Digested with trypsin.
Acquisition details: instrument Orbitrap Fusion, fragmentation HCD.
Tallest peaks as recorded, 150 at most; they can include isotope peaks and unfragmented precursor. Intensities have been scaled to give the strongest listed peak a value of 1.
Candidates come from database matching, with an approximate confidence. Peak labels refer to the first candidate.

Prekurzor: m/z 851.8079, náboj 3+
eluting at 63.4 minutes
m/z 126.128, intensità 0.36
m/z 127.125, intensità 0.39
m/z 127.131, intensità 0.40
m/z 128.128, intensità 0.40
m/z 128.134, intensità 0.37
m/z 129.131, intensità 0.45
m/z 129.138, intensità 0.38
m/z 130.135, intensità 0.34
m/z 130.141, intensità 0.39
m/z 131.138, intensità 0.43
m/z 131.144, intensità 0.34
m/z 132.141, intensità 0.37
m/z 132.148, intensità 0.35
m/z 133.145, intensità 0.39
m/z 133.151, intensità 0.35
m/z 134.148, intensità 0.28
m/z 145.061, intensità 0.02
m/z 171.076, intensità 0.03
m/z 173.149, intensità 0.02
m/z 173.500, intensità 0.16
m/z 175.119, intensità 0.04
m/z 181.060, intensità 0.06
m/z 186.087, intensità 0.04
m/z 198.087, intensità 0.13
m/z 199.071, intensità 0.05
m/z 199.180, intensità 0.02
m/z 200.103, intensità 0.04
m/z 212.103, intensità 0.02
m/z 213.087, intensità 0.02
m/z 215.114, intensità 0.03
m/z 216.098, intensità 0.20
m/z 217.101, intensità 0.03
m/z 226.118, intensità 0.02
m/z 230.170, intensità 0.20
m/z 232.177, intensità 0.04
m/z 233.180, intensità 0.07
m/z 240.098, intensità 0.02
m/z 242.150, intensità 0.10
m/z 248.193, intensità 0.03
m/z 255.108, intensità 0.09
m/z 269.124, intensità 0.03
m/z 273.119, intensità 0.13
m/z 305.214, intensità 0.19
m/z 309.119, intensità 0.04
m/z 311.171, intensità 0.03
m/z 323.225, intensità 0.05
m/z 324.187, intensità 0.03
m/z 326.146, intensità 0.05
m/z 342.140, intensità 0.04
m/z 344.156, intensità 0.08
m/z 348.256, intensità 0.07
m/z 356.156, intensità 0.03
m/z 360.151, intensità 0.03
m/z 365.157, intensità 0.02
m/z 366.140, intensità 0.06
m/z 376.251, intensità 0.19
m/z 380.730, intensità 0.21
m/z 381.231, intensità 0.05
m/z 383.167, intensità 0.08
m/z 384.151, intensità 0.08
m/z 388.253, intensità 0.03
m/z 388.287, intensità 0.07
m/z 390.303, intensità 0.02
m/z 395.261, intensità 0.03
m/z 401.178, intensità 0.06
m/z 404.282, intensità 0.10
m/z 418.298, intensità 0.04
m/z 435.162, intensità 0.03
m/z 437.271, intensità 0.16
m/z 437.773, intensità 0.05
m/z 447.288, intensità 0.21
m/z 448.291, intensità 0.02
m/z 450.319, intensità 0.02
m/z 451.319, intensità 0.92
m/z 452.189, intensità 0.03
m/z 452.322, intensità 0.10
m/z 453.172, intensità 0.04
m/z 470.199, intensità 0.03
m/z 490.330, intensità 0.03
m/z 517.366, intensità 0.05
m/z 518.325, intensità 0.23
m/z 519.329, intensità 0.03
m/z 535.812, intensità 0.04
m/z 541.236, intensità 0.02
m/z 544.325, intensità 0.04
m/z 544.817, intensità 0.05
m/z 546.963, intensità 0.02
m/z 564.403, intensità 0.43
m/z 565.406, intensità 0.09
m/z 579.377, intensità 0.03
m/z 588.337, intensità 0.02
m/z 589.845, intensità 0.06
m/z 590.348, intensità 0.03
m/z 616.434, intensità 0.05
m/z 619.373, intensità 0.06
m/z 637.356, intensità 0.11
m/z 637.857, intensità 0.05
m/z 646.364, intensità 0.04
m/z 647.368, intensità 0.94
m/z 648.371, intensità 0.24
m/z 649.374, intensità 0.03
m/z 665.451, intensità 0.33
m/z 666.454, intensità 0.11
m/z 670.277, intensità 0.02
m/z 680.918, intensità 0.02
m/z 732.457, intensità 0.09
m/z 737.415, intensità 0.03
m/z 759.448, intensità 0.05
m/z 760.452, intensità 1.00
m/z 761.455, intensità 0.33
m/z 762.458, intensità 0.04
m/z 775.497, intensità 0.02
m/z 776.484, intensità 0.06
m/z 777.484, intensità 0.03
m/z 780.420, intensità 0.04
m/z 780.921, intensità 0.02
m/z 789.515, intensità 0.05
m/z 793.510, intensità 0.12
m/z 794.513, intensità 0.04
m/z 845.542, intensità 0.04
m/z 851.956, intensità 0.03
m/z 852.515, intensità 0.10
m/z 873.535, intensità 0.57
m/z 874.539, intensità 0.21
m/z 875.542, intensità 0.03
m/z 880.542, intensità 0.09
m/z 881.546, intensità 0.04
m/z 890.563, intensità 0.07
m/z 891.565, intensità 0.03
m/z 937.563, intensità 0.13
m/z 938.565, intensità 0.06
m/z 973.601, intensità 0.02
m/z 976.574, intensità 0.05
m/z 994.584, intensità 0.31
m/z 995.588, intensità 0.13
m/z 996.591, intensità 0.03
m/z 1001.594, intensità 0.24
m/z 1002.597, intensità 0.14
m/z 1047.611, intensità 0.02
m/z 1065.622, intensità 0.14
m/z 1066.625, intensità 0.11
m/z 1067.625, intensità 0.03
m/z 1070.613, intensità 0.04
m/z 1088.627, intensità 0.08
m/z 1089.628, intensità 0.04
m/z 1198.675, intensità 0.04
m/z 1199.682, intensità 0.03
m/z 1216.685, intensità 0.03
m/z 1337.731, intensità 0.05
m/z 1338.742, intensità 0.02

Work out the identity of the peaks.
  451.32 y1
  564.40 y2
  665.45 y3
  793.51 y4
  880.54 y5
  937.56 y6
  994.58 y7
  1065.62 y8
  1337.73 y11
  376.25 b1
  447.29 b2
  518.33 b3
  647.37 b4
  760.45 b5
  873.54 b6
  1001.59 b7
  1088.63 b8
  1216.69 b9
  775.50 y4-H2O
  776.48 y4-NH3
  388.25 y4-H2O^2
  976.57 y7-H2O
  1047.61 y8-H2O
  588.34 y9-H2O^2
  1070.61 b8-H2O
  1198.68 b9-H2O
  348.26 a1
  490.33 a3
  619.37 a4
  732.46 a5
  845.54 a6
  973.60 a7
  145.06 internal-GS
  186.09 internal-QG
  198.09 internal-QS-H2O
  200.10 internal-QA
  216.10 internal-QS
  242.15 internal-LQ
  255.11 internal-SQG-H2O
  273.12 internal-SQG
  326.15 internal-QSQ-H2O
  344.16 internal-QSQ
  360.15 internal-SQGS
  401.18 internal-QSQG
  305.21 tag ion
  126.13 tag reporter
  127.13 tag reporter
  127.13 tag reporter
  128.13 tag reporter
  128.13 tag reporter
  129.13 tag reporter
  129.14 tag reporter
  130.14 tag reporter
  130.14 tag reporter
  131.14 tag reporter
  131.14 tag reporter
  132.14 tag reporter
  132.15 tag reporter
  133.15 tag reporter
  133.15 tag reporter
  134.15 tag reporter
  217.10 internal-QS isotope
  448.29 b2 isotope
  452.32 y1 isotope
  519.33 b3 isotope
  565.41 y2 isotope
  648.37 b4 isotope
  649.37 b4 2nd isotope
  666.45 y3 isotope
  761.46 b5 isotope
  762.46 b5 2nd isotope
  777.48 y4-NH3 isotope
  794.51 y4 isotope
  874.54 b6 isotope
  875.54 b6 2nd isotope
  881.55 y5 isotope
  938.57 y6 isotope
  995.59 y7 isotope
  996.59 y7 2nd isotope
  1002.60 b7 isotope
  1066.63 y8 isotope
  1067.63 y8 2nd isotope
  1089.63 b8 isotope
  1199.68 b9-H2O isotope
  1338.74 y11 isotope

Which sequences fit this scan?
[TMTpro]-AAAELLQSQGSQAGGSQTLK[TMTpro], probability 0.99

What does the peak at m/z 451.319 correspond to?
Peak at m/z 451.319, assigned y1: the last residue (K), charge 1+.

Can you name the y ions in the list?
y1, y2, y3, y4, y5, y6, y7, y8 and y11.

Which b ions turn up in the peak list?
b1, b2, b3, b4, b5, b6, b7, b8 and b9.

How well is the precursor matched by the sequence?
Calculated m/z 851.8091 implies an error of -1.4 ppm.